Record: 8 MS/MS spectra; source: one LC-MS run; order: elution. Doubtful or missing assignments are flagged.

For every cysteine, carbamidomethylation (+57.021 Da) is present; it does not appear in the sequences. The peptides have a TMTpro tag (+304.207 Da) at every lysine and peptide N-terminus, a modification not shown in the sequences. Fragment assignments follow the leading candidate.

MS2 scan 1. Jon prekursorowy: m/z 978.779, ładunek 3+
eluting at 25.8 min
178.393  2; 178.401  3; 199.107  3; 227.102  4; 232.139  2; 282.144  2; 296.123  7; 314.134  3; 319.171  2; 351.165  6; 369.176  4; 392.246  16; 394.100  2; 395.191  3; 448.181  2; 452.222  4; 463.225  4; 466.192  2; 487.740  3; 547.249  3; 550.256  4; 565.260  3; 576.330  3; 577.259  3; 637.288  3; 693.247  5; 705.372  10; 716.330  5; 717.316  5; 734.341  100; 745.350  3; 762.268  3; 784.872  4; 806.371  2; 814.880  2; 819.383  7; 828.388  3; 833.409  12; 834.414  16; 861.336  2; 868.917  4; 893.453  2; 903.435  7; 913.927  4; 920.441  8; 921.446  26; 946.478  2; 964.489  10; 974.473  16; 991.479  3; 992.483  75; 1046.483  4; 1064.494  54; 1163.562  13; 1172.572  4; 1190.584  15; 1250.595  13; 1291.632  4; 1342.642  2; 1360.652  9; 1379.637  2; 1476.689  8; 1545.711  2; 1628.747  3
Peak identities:
ion	m/z
y2+	232.139
y3+	319.171
y5+	463.225
y6+	550.256
y7+	637.288
y8+	734.341
y9+	833.409
y10+	920.441
y12+	1064.494
y13+	1163.562
y14+	1250.595
y15+	1379.637
y16+	1476.689
b1+	392.246
b3+	576.330
b4+	705.372
b5+	834.414
b6+	921.446
b7+	992.483
b9+	1190.584
b10+	1291.632
y8-H2O+	716.330
y8-NH3+	717.316
y12-H2O+	1046.483
y17-H3PO4+	1545.711
b6-H2O+	903.435
b7-H2O+	974.473
b9-H2O+	1172.572
b11-H3PO4+	1360.652
a6+	893.453
a7+	964.489
internal-PT	199.107
internal-PE	227.102
internal-PSE-H2O	296.123
internal-PSE	314.134
internal-S[Phospho]PE	394.100
internal-PTTS[Phospho]PE	693.247
Interpretation: SPSEESAPTTS[Phospho]PESVSGSVPSSGSSGR (99%)
Modified residues: phosphorylation on S11 | Chemical formula: C109[13C]7H190N31[15N]2O53P | Organism: Homo sapiens

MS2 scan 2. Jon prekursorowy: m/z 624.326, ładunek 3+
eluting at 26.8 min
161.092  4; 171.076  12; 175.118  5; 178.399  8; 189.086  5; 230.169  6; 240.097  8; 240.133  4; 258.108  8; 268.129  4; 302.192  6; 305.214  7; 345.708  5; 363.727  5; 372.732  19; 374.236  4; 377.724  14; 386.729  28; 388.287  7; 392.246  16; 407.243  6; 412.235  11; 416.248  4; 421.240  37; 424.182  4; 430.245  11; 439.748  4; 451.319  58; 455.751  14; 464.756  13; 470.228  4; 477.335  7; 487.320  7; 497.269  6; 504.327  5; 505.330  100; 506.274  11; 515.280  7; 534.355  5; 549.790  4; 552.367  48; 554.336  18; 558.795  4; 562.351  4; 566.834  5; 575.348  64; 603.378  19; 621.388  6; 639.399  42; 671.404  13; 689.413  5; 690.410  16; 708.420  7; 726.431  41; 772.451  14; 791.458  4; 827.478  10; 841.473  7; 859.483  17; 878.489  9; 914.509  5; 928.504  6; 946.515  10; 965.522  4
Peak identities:
ion	m/z
y1+	451.319
y2+	552.367
y3+	639.399
y4+	726.431
y5+	827.478
y6+	914.509
b1+	392.246
b2+	505.330
b4+	689.413
y2-H2O+	534.355
y3-H2O+	621.388
y4-H2O+	708.420
b2-H2O+	487.320
b4-H2O+	671.404
b5-H3PO4+	772.451
b6-H3PO4+	859.483
b7-H3PO4+	946.515
a2+	477.335
internal-ST-CO	161.092
internal-ST-H2O	171.076
internal-ST	189.086
intact tag	305.214
Interpretation: SLPST[Phospho]SSTSSTK (60%) or SLPS[Phospho]TSSTSSTK (30%) or SLPSTS[Phospho]STSSTK (10%)
Organism: Homo sapiens

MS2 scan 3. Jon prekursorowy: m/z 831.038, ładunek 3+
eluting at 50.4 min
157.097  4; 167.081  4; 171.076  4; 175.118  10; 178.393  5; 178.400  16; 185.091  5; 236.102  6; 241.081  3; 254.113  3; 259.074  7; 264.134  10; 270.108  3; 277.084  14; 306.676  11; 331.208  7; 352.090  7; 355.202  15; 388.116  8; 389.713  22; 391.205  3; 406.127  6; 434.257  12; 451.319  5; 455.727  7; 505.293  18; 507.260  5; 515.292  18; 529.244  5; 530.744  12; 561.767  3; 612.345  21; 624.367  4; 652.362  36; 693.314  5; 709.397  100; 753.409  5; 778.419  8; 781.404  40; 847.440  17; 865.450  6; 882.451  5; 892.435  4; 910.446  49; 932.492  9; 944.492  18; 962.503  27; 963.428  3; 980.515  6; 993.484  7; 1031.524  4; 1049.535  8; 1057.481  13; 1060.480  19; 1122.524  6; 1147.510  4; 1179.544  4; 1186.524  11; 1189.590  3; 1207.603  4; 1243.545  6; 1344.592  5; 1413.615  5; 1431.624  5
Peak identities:
ion	m/z
y1+	175.118
y3+	331.208
y5+	515.292
y6+	612.345
y6++	306.676
y7+	709.397
y7++	355.202
y9+	963.428
y10+	1060.480
y10++	530.744
y11+	1147.510
b1+	434.257
b2+	505.293
b3+	652.362
b4+	781.404
b5+	910.446
b6+	1057.481
b7+	1186.524
b8+	1243.545
b9+	1344.592
b10+	1431.624
y8-H3PO4+	778.419
y8-H3PO4++	389.713
y9-H3PO4+	865.450
y10-H3PO4+	962.503
y11-H3PO4+	1049.535
y13-H3PO4+	1207.603
b5-H2O+	892.435
b6-CH4SO+	993.484
b7-CH4SO+	1122.524
b8-CH4SO+	1179.544
b10-H2O+	1413.615
a3+	624.367
a4+	753.409
a5+	882.451
internal-GV	157.097
internal-SP-H2O	167.081
internal-SP	185.091
internal-EM[Oxidation]-H2O	259.074
internal-EM[Oxidation]	277.084
internal-PSS[Phospho]	352.090
internal-EEM[Oxidation]-H2O	388.116
internal-EEM[Oxidation]	406.127
Interpretation: EAFEEM[Oxidation]EGTSPSS[Phospho]PPPSGVR (98%)
Modified residues: oxidation on M6 and phosphorylation on S13 | Chemical formula: C96[13C]7H161N24[15N]2O41PS | Organism: Homo sapiens

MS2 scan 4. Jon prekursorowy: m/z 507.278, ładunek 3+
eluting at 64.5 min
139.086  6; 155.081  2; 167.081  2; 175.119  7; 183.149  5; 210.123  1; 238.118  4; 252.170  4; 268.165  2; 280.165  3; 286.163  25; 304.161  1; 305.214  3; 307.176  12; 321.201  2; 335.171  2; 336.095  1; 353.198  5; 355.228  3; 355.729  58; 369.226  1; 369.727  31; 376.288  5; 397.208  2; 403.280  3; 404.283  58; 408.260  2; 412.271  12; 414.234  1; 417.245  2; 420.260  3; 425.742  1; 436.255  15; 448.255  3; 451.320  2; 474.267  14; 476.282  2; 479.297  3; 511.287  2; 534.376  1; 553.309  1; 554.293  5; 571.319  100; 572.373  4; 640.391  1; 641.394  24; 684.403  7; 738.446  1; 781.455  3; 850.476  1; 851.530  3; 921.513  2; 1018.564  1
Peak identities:
ion	m/z
y1+	175.119
y2+	304.161
y3+	417.245
y4+	474.267
y5+	571.319
y5++	286.163
y6+	684.403
y7+	781.455
b1+	404.283
b3+	572.373
y5-H2O+	553.309
y5-NH3+	554.293
y8-H3PO4+	850.476
y8-H3PO4++	425.742
y9-H3PO4+	921.513
y10-H3PO4+	1018.564
b4-H3PO4+	641.394
b5-H3PO4+	738.446
b6-H3PO4+	851.530
a1+	376.288
internal-PG	155.081
internal-LPG	268.165
internal-PAS[Phospho]	336.095
internal-PGLE	397.208
intact tag	305.214
Interpretation: VPAS[Phospho]PLPGLER (99%)
Modified residues: phosphorylation on S4 | Chemical formula: C59[13C]7H112N15[15N]2O21P | Organism: Homo sapiens

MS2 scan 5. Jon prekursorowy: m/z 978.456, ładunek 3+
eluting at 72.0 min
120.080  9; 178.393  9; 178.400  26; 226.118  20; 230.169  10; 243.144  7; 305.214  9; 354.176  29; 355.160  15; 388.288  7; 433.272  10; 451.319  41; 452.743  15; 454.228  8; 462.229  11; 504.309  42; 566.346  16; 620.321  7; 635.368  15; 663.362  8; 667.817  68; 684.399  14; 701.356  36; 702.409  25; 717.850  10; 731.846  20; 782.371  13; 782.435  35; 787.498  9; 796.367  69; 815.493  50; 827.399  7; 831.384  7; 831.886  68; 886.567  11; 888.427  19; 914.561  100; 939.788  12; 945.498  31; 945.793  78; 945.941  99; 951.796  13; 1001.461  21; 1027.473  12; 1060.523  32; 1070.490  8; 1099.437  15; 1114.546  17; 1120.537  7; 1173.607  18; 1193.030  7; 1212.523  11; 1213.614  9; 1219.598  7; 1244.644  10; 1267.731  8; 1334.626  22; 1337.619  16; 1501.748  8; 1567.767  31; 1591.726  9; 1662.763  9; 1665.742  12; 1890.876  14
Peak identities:
ion	m/z
y1+	451.319
y2+	566.346
b6++	452.743
b8+	1219.598
b9+	1334.626
b9++	667.817
b10++	731.846
b11+	1591.726
b11++	796.367
b12+	1662.763
b12++	831.886
b13++	888.427
b14+	1890.876
b14++	945.941
b15++	1027.473
y3-H3PO4+	635.368
y4-H3PO4+	782.435
y5-H3PO4+	945.498
y6-H3PO4+	1060.523
y7-H3PO4+	1173.607
y8-H3PO4+	1244.644
y10-H3PO4+	1501.748
b18-H3PO4++	1193.030
precursor-H3PO4+++	945.793
imm. F	120.080
intact tag	305.214
Interpretation: GRAEGEWEDQEALDYFS[Phospho]DK (98%)
Modified residues: phosphorylation on S17 | Chemical formula: C113[13C]14H188N27[15N]4O46P | Organism: Homo sapiens

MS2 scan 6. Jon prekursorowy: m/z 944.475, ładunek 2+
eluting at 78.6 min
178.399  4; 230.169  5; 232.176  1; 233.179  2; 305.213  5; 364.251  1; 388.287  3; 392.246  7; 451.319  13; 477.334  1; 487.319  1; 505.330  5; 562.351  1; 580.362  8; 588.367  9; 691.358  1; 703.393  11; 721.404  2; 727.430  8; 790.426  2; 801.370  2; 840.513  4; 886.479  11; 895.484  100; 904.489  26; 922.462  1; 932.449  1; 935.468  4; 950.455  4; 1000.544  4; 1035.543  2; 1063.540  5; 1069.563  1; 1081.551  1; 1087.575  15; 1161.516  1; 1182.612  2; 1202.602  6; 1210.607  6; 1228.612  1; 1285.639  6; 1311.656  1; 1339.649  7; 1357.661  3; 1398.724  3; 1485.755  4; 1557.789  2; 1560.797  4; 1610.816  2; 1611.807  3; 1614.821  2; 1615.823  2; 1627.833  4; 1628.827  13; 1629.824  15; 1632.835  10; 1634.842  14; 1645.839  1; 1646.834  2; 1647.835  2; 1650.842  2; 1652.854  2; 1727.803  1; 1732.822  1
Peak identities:
ion	m/z
y1+	451.319
y2+	580.362
y3+	727.430
y4+	840.513
y5+	1000.544
y6+	1087.575
y7+	1202.602
b1+	392.246
b2+	505.330
b4+	801.370
b7+	1161.516
y2-H2O+	562.351
y6-H2O+	1069.563
y8-H3PO4+	1285.639
y9-H3PO4+	1398.724
b2-H2O+	487.319
b3-H3PO4+	588.367
b4-H3PO4+	703.393
b5-H3PO4+	790.426
b6-H3PO4+	950.455
b7-H3PO4+	1063.540
b8-H3PO4+	1210.607
b9-H3PO4+	1339.649
a1+	364.251
a2+	477.334
precursor-H3PO4++	895.484
precursor-H2O++	935.468
intact tag	305.213
Interpretation: SLT[Phospho]DSCLFEK (99%)
Modified residues: phosphorylation on T3 | Chemical formula: C67[13C]14H133N14[15N]4O28PS | Organism: Homo sapiens

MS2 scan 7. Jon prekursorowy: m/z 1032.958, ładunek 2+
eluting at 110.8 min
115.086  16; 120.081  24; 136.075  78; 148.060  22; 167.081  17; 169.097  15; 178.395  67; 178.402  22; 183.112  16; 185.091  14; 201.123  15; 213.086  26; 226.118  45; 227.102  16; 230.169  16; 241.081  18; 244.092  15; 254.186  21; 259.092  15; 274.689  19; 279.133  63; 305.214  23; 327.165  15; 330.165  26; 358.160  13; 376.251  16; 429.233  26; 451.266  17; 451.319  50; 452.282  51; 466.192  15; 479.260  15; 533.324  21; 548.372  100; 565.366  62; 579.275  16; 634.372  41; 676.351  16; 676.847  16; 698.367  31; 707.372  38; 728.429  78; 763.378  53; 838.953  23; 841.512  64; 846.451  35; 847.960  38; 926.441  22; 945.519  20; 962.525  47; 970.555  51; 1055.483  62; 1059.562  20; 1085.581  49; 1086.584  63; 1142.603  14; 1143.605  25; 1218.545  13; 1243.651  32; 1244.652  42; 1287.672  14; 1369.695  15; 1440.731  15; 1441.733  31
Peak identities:
ion	m/z
y1+	148.060
b1+	452.282
b2+	565.366
b3+	728.429
b4+	841.512
b5+	970.555
b6+	1085.581
b7+	1142.603
b8+	1243.651
y3-H3PO4+	330.165
y4-H3PO4+	429.233
b10-H3PO4+	1369.695
b11-H3PO4+	1440.731
internal-LED	358.160
imm. F	120.081
imm. Y	136.075
intact tag	305.214
b6+ 13C	1086.584
b8+ 13C	1244.652
Interpretation: FIYLEDGTGS[Phospho]AVS[Phospho]LE (95%)
Modified residues: phosphorylation on S10 and phosphorylation on S13 | Chemical formula: C80[13C]7H136N16[15N]2O35P2 | Organism: Homo sapiens

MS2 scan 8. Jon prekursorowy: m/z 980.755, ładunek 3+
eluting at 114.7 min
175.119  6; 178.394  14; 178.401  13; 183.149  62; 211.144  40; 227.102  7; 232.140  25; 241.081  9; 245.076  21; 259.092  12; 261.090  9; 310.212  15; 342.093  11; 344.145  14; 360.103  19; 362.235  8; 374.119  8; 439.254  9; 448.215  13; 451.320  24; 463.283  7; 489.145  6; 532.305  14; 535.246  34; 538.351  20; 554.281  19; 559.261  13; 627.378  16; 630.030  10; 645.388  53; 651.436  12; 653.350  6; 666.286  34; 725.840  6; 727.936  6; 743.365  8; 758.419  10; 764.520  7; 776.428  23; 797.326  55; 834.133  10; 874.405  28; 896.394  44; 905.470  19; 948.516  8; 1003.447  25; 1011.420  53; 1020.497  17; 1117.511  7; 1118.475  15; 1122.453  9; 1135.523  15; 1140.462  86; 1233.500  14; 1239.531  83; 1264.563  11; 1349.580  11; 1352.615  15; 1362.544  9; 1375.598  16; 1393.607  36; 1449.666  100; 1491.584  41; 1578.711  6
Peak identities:
ion	m/z
y1+	175.119
y2+	232.140
y4+	448.215
y5+	535.246
y6+	666.286
y7+	797.326
y8+	896.394
y9+	1011.420
y10+	1140.462
y11+	1239.531
y12+	1352.615
y13+	1449.666
y14+	1578.711
b1+	362.235
b2+	463.283
b4+	743.365
b5+	874.405
b6+	1003.447
b7+	1118.475
b8+	1233.500
b9+	1362.544
b10+	1491.584
y10-H2O+	1122.453
b3-H3PO4+	532.305
b4-H3PO4+	645.388
b5-H3PO4+	776.428
b6-H3PO4+	905.470
b7-H3PO4+	1020.497
b8-H3PO4+	1135.523
b9-H3PO4+	1264.563
b10-H3PO4+	1393.607
internal-PI-CO	183.149
internal-PI	211.144
internal-EP	227.102
internal-EE-H2O	241.081
internal-ED	245.076
internal-EE	259.092
internal-ME	261.090
internal-PIV	310.212
internal-EDD-H2O	342.093
internal-VED	344.145
internal-EDD	360.103
internal-DEE	374.119
internal-EPIV	439.254
internal-EDDE	489.145
internal-PIVED	554.281
internal-PIVEDV	653.350
Interpretation: GTS[Phospho]LMEDDEEPIVEDVMMSSEGR (98%)
Modified residues: phosphorylation on S3 | Chemical formula: C110[13C]7H192N27[15N]2O50PS3 | Organism: Homo sapiens

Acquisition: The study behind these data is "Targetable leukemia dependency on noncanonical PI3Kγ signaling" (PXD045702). The origin of the sample is Homo sapiens. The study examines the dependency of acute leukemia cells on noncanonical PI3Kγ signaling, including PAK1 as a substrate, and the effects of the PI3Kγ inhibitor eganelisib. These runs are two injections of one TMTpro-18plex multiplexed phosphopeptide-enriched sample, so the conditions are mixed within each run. Recorded for this sample: extract: phosphopeptide enrichment (Fe-NTA). Enzyme: trypsin. Fragment spectra were generated by HCD and measured on Orbitrap Fusion Lumos.